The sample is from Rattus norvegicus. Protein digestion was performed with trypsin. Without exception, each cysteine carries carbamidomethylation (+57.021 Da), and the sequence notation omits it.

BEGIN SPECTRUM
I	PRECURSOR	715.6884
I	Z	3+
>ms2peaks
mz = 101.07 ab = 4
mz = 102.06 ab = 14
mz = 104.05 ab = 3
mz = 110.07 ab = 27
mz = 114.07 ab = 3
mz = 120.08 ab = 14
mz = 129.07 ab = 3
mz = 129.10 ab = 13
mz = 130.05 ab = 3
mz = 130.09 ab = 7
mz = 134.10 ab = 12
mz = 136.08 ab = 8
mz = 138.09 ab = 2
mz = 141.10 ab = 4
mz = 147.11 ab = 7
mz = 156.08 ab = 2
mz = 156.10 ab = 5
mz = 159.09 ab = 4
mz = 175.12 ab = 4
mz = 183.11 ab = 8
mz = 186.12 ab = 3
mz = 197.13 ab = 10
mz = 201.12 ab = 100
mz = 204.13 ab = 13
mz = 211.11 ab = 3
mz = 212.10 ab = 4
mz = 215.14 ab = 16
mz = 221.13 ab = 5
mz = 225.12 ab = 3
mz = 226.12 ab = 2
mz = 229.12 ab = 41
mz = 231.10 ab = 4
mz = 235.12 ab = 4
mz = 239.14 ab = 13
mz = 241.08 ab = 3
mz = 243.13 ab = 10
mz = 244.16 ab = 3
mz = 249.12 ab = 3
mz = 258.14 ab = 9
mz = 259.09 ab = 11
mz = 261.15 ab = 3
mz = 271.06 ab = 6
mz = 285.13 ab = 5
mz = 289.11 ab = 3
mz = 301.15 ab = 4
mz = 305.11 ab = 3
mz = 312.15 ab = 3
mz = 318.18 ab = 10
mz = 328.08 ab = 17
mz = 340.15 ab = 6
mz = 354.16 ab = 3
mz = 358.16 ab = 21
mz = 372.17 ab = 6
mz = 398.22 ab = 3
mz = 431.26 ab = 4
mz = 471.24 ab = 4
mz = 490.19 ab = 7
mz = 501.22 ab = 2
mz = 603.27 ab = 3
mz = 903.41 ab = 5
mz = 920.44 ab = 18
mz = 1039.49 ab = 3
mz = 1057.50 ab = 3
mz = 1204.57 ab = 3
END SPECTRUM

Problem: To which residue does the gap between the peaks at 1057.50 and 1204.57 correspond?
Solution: The match is phenylalanine (F): gap 147.07, residue mass 147.07.

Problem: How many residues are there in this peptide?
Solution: It has 18 residues.

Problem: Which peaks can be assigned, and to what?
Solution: y1 = 147.11 | y2 = 204.13 | y3 = 318.18 | y4 = 431.26 | y8 = 920.44 | y9 = 1057.50 | y10 = 1204.57 | b2 = 229.12 | b3 = 358.16 | b4 = 471.24 | y1-18 = 129.10 | y1-17 = 130.09 | y2-18 = 186.12 | y3-17 = 301.15 | y8-17 = 903.41 | y9-18 = 1039.49 | b2-18 = 211.11 | b3-18 = 340.15 | a2 = 201.12 | int(PN) = 212.10 | int(LE-28) = 215.14 | int(LE-18) = 225.12 | int(EE-28) = 231.10 | int(HP) = 235.12 | int(EE-18) = 241.08 | int(LE) = 243.13 | int(EE) = 259.09 | int(FH) = 285.13 | int(EIE-18) = 354.16 | int(EIE) = 372.17 | int(LFH) = 398.22 | int(PNYD) = 490.19 | int(EIEE) = 501.22 | int(PNYDI) = 603.27 | imm. E = 102.06 | imm. H = 110.07 | imm. F = 120.08 | imm. Y = 136.08

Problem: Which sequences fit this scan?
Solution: DLEIEEVLFHPNYDINGK
Reliability: almost certain

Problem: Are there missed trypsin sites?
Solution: None present.

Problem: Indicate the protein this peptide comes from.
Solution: Complement C2 (Q7TP05), residues 899 to 916 (not unique: other genes encoding it, 1).